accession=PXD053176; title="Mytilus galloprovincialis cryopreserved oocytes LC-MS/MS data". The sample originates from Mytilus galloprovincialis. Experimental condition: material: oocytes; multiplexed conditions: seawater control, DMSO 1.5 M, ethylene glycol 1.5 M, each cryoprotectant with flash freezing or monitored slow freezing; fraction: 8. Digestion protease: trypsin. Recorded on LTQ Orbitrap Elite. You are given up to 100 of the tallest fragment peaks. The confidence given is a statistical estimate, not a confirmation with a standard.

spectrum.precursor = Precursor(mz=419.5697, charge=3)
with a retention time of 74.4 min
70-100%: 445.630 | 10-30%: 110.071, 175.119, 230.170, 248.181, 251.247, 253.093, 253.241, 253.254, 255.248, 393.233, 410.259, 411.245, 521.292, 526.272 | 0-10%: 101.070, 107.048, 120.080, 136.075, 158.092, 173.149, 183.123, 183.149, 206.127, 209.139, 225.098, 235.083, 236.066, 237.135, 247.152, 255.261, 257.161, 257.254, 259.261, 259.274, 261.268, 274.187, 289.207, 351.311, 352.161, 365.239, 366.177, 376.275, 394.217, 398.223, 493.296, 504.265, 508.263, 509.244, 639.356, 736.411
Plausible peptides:
- [TMT6plex]-YQPLDHVR (0.90)
PTMs: a TMT 6/10/11-plex tag on the N-terminus
Calculated mass: 1255.6876 Da
Precursor error: -0.3 ppm
From protein: Anoctamin (MGAL_10B007630, A0A8B6D6T7)
Position in protein: 351-358
Protein's organism: Mytilus galloprovincialis
Order not fixed by the main ion series: none
Labelled peaks:
| m/z | ion |
|---|---|
| 175.119 | y1 |
| 274.187 | y2 |
| 411.245 | y3 |
| 206.127 | y3++ |
| 526.272 | y4 |
| 639.356 | y5 |
| 736.411 | y6 |
| 393.233 | b1 |
| 521.292 | b2 |
| 158.092 | y1-NH3 |
| 257.161 | y2-NH3 |
| 394.217 | y3-NH3 |
| 508.263 | y4-H2O |
| 509.244 | y4-NH3 |
| 504.265 | b2-NH3 |
| 365.239 | a1 |
| 493.296 | a2 |
| 352.161 | DHV internal |
| 366.177 | LDH internal |
| 101.070 | Imm-Q |
| 110.071 | Imm-H |
| 136.075 | Imm-Y |
| 230.170 | whole tag |